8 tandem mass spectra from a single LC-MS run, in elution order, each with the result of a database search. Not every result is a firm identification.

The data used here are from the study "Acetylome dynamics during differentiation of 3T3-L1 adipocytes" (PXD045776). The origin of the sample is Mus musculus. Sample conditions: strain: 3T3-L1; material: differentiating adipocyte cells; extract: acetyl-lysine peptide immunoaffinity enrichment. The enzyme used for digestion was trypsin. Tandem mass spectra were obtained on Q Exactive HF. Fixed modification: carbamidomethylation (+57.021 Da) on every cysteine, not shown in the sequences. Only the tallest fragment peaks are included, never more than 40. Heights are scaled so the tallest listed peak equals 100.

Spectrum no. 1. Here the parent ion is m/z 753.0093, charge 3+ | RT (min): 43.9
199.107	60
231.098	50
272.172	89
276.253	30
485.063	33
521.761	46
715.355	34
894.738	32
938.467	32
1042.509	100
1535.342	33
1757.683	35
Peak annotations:
y9 1042.509
y2 272.172
internal PT 199.107
b2 231.098
y9²⁺ 521.761
Proposed peptides:
1. TEVQTDDAEPEPTESK[+42.0106]GEPR	60%
Measured neutral mass: 2256.006 Da

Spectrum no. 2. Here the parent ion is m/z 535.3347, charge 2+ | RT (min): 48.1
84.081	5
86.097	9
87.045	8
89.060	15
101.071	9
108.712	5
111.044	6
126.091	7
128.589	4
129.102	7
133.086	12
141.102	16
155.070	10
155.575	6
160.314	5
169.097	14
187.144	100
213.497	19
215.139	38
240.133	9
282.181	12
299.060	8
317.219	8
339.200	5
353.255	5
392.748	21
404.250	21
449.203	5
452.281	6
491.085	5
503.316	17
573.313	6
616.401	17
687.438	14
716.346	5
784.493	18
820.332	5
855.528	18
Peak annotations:
a2 187.144
b2 215.139
y3 404.250
y7²⁺ 392.748
y8 855.528
y7 784.493
y5 616.401
y4 503.316
internal AP-CO 141.102
y6 687.438
internal AP 169.097
internal IAP 282.181
internal APA 240.133
L/I immonium 86.097
y2 317.219
y1-H2O 129.102
K(ac)-NH3 immonium 126.091
K-NH3 immonium 84.081
Proposed peptides:
1. TIAPALVSK[+42.0106]K	90%
2. TIAPALVSKK[+42.0106]	10%
The doubt is over which residue is modified.
Formula: C49H88N12O14; Monoisotopic mass: 1068.6543 Da; Measured neutral mass: 1068.655 Da; Residues the ladder does not order: T1-I2, K9-K10

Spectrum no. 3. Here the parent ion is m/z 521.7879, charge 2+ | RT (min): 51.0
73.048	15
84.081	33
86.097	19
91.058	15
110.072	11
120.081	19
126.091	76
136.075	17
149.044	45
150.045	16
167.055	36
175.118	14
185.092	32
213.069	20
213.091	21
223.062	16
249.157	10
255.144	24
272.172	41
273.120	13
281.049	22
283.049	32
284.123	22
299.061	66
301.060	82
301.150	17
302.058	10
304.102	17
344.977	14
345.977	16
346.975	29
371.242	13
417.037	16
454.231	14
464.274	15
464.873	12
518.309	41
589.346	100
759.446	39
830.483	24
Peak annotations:
y5 589.346
K(ac)-NH3 immonium 126.091
y4 518.309
y2 272.172
y6 759.446
a2 185.092
y2-NH3 255.144
y7 830.483
b3 284.123
b2 213.091
F immonium 120.081
y8²⁺ 464.274
y1 175.118
b4 454.231
y3 371.242
Proposed peptides:
1. DPAK[+42.0106]AFVPR	99%
Formula: C48H75N13O13; Monoisotopic mass: 1041.5607 Da; Measured neutral mass: 1041.561 Da; Residues the ladder does not order: none

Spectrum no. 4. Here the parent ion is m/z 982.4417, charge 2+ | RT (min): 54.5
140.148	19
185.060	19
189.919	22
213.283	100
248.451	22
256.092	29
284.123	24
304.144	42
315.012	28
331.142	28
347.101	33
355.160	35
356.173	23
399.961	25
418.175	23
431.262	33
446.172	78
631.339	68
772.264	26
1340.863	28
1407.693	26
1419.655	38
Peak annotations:
b4 446.172
y5 631.339
y12 1419.655
internal DCA 347.101
y3 431.262
internal CAV 331.142
a4 418.175
Proposed peptides:
1. VDCAVLDCEDGVAENK[+42.0106]K	75%
2. VDCAVLDCEDGVAENKK[+42.0106]	15%
The doubt is over which residue is modified.
Measured neutral mass: 1962.869 Da

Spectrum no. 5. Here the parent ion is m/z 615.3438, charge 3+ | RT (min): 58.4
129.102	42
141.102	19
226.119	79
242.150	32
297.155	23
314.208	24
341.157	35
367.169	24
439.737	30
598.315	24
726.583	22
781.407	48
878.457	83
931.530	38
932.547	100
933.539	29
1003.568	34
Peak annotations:
y8 878.457
y7 781.407
y1-H2O 129.102
b2 242.150
y8²⁺ 439.737
Proposed peptides:
1. IQKPTLDK[+42.0106]PSAETFVK	55%
2. IQK[+42.0106]PTLDKPSAETFVK	5%
The doubt is over which residue is modified.
Measured neutral mass: 1843.010 Da

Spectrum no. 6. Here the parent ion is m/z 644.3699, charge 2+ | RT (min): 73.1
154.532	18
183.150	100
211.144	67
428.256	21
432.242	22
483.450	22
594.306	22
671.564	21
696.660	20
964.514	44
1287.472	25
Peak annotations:
a2 183.150
b2 211.144
y9 964.514
Proposed peptides:
1. IPIPPPDK[+42.0106]GPSK	55%
2. IPIPPPDKGPSK[+42.0106]	5%
The doubt is over which residue is modified.
Measured neutral mass: 1286.725 Da

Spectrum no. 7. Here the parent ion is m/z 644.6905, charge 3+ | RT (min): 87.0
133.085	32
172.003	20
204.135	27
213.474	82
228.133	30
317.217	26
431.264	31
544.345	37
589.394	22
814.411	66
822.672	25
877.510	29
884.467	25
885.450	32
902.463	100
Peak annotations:
b8 814.411
y5 544.345
b9 885.450
y4 431.264
internal LN 228.133
y8 877.510
y2 204.135
y3 317.217
b17-H2O²⁺ 884.467
Proposed peptides:
1. VRGEVASDAK[+42.0106]SFVLNLGK	90%
Formula: C85H142N24O27; Monoisotopic mass: 1931.0476 Da; Measured neutral mass: 1931.050 Da; Residues the ladder does not order: V1-D8, S11-V13, G17-K18

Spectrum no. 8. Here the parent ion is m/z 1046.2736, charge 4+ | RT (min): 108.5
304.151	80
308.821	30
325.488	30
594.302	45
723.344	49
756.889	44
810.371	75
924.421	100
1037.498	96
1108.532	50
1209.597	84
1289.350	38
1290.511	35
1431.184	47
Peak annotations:
y8 924.421
y9 1037.498
y11 1209.597
y7 810.371
y10 1108.532
y6 723.344
y5 594.302
b14²⁺ 756.889
Proposed peptides:
1. AALPSHVVTM[+15.9949]LDNFPTNLHPMSQLSAAITALNSESNFAR	50%
2. AALPSHVVTMLDNFPTNLHPM[+15.9949]SQLSAAITALNSESNFAR	10%
The doubt is over which residue is modified.
Measured neutral mass: 4181.065 Da